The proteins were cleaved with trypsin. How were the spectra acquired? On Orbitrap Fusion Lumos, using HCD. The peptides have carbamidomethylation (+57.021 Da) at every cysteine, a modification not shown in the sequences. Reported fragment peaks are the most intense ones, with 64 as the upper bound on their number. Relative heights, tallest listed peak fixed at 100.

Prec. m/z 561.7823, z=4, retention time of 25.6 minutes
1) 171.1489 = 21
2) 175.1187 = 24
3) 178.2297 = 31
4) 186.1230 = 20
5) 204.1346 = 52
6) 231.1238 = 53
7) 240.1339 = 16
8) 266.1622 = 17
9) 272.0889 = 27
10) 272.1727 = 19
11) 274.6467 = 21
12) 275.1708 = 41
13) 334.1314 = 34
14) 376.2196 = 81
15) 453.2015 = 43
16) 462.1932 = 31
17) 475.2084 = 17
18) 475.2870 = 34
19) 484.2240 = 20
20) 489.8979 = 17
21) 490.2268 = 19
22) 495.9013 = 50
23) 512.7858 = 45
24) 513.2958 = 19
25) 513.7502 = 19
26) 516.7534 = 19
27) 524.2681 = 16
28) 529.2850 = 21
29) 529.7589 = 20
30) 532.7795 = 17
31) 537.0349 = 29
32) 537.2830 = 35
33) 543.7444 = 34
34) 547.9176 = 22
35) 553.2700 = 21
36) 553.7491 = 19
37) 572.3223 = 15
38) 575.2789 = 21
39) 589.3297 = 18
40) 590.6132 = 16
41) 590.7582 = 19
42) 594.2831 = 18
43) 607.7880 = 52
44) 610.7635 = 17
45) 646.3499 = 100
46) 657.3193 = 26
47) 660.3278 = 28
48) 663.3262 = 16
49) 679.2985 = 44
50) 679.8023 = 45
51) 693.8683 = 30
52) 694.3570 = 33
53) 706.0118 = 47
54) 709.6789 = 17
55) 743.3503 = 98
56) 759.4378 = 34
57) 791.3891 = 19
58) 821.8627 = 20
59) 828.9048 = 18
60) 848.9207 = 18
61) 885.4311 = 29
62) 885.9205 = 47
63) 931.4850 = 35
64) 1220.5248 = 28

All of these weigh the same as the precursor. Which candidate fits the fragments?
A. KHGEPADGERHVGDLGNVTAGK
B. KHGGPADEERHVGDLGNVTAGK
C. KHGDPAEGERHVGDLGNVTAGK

B, sequence KHGGPADEERHVGDLGNVTAGK.

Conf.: high, 99%
Ions assigned: 204.1346 = y2, 275.1708 = y3, 376.2196 = y4, 475.2870 = y5, 589.3297 = y6, 646.3499 = y7, 759.4378 = y8, 931.4850 = y10, 791.3891 = y15++, 848.9207 = y16++, 660.3278 = y20+++, 706.0118 = y21+++, 529.7589 = y21++++, 266.1622 = b2, 274.6467 = b6++, 663.3262 = b7, 607.7880 = b11++, 657.3193 = b12++, 743.3503 = b14++, 495.9013 = b14+++, 885.4311 = b17++, 590.6132 = b17+++, 186.1230 = y2-H2O